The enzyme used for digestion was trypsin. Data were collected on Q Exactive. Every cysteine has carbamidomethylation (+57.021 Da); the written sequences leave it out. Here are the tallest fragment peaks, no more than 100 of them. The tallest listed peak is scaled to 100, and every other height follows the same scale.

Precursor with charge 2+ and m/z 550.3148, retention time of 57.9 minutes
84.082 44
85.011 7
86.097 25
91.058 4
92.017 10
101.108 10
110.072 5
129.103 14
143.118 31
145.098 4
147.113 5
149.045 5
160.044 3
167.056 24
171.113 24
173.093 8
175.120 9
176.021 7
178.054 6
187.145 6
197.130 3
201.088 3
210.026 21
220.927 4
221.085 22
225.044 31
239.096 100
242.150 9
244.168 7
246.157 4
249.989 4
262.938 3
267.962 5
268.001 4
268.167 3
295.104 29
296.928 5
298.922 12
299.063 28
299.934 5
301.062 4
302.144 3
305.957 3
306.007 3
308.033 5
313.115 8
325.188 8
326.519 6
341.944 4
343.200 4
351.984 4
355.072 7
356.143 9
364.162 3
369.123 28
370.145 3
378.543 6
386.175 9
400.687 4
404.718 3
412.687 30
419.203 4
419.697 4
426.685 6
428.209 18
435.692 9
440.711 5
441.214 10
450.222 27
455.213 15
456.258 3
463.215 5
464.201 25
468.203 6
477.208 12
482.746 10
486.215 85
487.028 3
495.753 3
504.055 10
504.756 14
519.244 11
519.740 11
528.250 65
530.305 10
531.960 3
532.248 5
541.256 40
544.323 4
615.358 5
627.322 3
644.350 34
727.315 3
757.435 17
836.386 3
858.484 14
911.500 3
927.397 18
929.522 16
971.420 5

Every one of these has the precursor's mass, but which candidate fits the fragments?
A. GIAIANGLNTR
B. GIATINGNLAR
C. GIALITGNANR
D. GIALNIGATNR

Option B: GIATINGNLAR.

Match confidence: very high, 98%
Ion assignments: 86.097 (imm(L/I)) | 143.118 (a2) | 171.113 (b2) | 175.120 (y1) | 242.150 (b3) | 246.157 (y2) | 325.188 (b4-H2O) | 343.200 (b4) | 456.258 (y4-NH3) | 530.305 (y5) | 627.322 (y6-NH3) | 644.350 (y6) | 757.435 (y7) | 858.484 (y8) | 929.522 (y9)